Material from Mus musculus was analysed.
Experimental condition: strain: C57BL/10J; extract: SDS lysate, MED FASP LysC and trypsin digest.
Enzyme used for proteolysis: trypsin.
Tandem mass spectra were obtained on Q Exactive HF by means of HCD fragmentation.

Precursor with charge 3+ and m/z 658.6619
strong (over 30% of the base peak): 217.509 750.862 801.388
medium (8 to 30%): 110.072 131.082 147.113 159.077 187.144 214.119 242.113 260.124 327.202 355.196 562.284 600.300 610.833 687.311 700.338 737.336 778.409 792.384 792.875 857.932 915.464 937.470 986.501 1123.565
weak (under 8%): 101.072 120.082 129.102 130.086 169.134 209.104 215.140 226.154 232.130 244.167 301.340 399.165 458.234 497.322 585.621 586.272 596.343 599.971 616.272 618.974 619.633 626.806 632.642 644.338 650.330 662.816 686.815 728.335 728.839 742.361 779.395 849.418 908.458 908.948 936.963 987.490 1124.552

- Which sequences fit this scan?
  TGTITTFEHAHNMRVMK
Chance of being right: 99%

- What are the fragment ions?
  immonium H	110.072
immonium F	120.082
y1-H2O	129.102
y1-NH3	130.086
a2	131.082
y1	147.113
b2	159.077
internal TI-CO	187.144
internal HA	209.104
internal TI	215.140
a3	232.130
b3-H2O	242.113
b3	260.124
b4-H2O	355.196
y7 2+	458.234
y9 2+	562.284
y10 2+	626.806
y11 2+	700.338
y12 2+	750.862
y6	778.409
y13-H2O 2+	792.384
y13-NH3 2+	792.875
y13 2+	801.388
y14-NH3 2+	849.418
y14 2+	857.932
y15 2+	908.458
y7	915.464
y16 2+	936.963
y16 2+ 13C	937.470
y8	986.501
prec 2+	987.490
y9	1123.565

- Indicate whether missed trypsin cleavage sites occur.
  The peptide has 1, after R14.

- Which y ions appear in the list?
  y1, y6, y7, y8, y9, y10, y11, y12, y13, y14, y15 and y16.

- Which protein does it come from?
  Elongation factor 2 (Eef2, P58252), residues 482 to 498.

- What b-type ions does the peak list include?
  b2 and b3.